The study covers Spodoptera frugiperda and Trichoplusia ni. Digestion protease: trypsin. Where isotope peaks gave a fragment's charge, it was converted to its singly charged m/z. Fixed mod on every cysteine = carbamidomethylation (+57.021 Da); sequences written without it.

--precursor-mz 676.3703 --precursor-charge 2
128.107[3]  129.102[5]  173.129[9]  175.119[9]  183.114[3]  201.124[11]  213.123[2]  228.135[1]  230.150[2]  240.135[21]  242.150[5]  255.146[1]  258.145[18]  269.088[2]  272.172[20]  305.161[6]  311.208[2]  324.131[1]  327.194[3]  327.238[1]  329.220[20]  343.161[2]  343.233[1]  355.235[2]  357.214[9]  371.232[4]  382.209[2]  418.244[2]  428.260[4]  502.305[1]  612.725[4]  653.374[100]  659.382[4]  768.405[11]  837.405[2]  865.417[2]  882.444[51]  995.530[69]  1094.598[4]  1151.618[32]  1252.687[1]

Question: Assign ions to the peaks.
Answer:
175.119 → y1 +R
272.172 → y2 +P
428.260 → y4 +GV
653.374 → y6 +PQ
327.194 → y6(2+)
768.405 → y7 +D
882.444 → y8 +N
995.530 → y9 +I
1094.598 → y10 +V
1151.618 → y11 +G
201.124 → b2 +VT
258.145 → b3 +G
357.214 → b4 +V
255.146 → y2-NH3
865.417 → y8-NH3
183.114 → b2-H2O
240.135 → b3-H2O
173.129 → a2
230.150 → a3
329.220 → a4
228.135 → int(IN)
343.161 → int(IND)
371.232 → int(TGVI)
382.209 → int(PQGV)

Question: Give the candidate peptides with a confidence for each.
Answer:
1. VTGVINDPQGVPR, 0.99

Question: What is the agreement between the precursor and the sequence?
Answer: The m/z calculates to 676.3701, so the error is +0.4 ppm.